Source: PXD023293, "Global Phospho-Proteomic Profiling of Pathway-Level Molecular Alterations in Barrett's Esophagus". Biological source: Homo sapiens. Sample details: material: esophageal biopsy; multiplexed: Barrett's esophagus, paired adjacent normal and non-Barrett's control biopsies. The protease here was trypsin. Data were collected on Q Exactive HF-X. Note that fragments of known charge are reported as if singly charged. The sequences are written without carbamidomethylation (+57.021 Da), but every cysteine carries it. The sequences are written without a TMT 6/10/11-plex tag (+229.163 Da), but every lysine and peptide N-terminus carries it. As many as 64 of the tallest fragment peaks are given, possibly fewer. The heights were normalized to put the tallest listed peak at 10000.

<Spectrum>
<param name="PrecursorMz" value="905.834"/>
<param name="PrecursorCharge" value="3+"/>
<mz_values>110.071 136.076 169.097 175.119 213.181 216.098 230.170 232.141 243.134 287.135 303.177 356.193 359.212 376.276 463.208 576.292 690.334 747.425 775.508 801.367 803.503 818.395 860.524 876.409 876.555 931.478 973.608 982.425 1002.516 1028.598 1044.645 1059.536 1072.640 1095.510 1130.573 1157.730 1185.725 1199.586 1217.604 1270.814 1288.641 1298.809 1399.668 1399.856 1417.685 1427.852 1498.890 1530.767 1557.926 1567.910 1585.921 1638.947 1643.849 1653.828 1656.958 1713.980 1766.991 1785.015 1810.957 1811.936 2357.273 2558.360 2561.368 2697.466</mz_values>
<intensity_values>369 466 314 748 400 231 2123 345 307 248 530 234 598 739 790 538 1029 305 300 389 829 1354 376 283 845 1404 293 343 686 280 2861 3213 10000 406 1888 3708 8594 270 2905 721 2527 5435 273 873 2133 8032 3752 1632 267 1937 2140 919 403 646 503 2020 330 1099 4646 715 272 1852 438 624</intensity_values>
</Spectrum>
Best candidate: ESKTPAILEASAGAIQNLCAGR
How sure: firm
Other possibilities: none close
Mods: only the fixed ones
Elemental formula: C110[13C]8H201N31[15N]2O37S
Intensity explained: 86%
Cleavages seen: 19 of 21
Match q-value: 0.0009
Protein's organism: Homo sapiens
Precursor neutral mass: 2714.480 Da
Order taken from the database: S2-K3, P5-A6
Peaks accounted for: 169.097 [internal PA], 175.119 [y1], 216.098 [internal SAG], 230.170 [cleaved tag], 232.141 [y2], 243.134 [internal LE], 287.135 [internal ASAG], 303.177 [y3], 356.193 [internal IQN], 359.212 [b1], 463.208 [y4], 576.292 [y5], 690.334 [y6], 775.508 [a3], 801.367 [y7-NH3], 803.503 [b3], 818.395 [y7], 931.478 [y8], 1002.516 [y9], 1044.645 [a6], 1059.536 [y10], 1072.640 [b6], 1130.573 [y11], 1157.730 [a7], 1185.725 [b7], 1199.586 [y12-H2O], 1217.604 [y12], 1270.814 [a8], 1288.641 [y13], 1298.809 [b8], 1399.668 [y14-H2O], 1399.856 [a9], 1417.685 [y14], 1427.852 [b9], 1498.890 [b10], 1530.767 [y15], 1557.926 [a11], 1567.910 [b11-H2O], 1585.921 [b11], 1638.947 [b12-H2O], 1643.849 [y16], 1656.958 [b12], 1713.980 [b13], 1766.991 [b14-H2O], 1785.015 [b14], 1811.936 [y18], 2357.273 [y21]